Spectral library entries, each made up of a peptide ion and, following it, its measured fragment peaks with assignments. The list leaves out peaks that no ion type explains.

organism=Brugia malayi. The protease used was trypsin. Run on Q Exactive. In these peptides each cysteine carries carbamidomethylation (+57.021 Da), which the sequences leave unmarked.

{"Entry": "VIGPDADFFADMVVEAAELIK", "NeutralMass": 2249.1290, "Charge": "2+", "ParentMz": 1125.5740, "mass_to_charge": [104.053, 120.080, 127.086, 129.102, 147.112, 155.081, 185.164, 201.086, 213.085, 213.158, 260.195, 270.107, 272.122, 284.122, 334.137, 341.143, 373.278, 399.148, 410.166, 502.321, 573.357, 644.393, 668.320, 773.434, 815.389, 872.503, 971.571, 990.978, 991.479, 1019.489, 1102.611, 1117.061, 1217.639, 1288.674, 1435.741, 1582.809, 1697.836], "height": [15.9, 59.1, 25.8, 30.1, 26.3, 28.2, 39.9, 17.3, 43.2, 17.2, 22.0, 61.4, 19.2, 32.2, 25.4, 26.6, 19.4, 40.4, 15.8, 17.2, 16.3, 24.0, 16.3, 33.6, 15.6, 33.4, 21.2, 27.1, 37.1, 100.0, 17.8, 15.2, 30.5, 59.2, 45.0, 25.3, 24.0], "assignment": ["immonium M", "immonium F", "int(GP-28)", "y1-18", "y1", "int(GP)", "a2", "int(EA)", "int(PD)", "b2", "y2", "int(GPD)", "int(EAA)", "int(PDA)", "int(ADF)", "int(GPDA)", "y3", "int(PDAD)", "int(DFF)", "y4", "y5", "y6", "b7", "y7", "b8", "y8", "y9", "y18^2+", "y18^2+ M+1", "y19^2+", "y10", "precursor-17^2+", "y11", "y12", "y13", "y14", "y15"]}
Confidence in the match: 0.99

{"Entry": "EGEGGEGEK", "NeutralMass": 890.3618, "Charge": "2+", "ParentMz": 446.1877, "mass_to_charge": [102.055, 129.102, 130.086, 147.113, 159.076, 169.061, 187.072, 244.093, 258.145, 298.103, 333.177, 355.125, 412.145, 462.221, 519.242, 576.263, 687.295, 762.325], "height": [100.0, 48.2, 32.4, 65.6, 20.1, 53.6, 60.9, 19.6, 16.8, 25.2, 49.2, 20.2, 13.4, 14.7, 38.8, 90.2, 14.7, 12.6], "assignment": ["a1", "y1-18", "y1-17", "y1", "a2", "b2-18", "b2", "int(GEG)", "y2-18", "b3-18", "y3", "b4-18", "b5-18", "y4", "y5", "y6", "y7-18", "y8"]}
Confidence in the match: 0.99

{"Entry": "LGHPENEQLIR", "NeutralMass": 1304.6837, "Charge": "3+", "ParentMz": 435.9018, "mass_to_charge": [101.071, 102.055, 110.071, 143.117, 158.092, 167.092, 175.118, 195.087, 227.102, 271.175, 288.202, 290.159, 308.171, 341.144, 389.178, 401.285, 491.250, 506.271, 512.316, 529.344, 534.264, 648.305, 777.348], "height": [23.7, 48.8, 98.4, 11.7, 16.9, 20.2, 95.2, 39.6, 12.6, 12.8, 66.9, 13.7, 52.1, 19.5, 16.4, 100.0, 10.4, 9.9, 26.1, 41.6, 16.7, 28.4, 13.6], "assignment": ["immonium Q", "immonium E", "immonium H", "a2", "y1-17", "int(GH-28)", "y1", "int(GH)", "int(PE)", "y2-17", "y2", "b3-18", "b3", "int(PEN)", "b7^2+", "y3", "y8-17^2+", "a5", "y4-17", "y4", "b5", "b6", "b7"]}
Confidence in the match: 0.99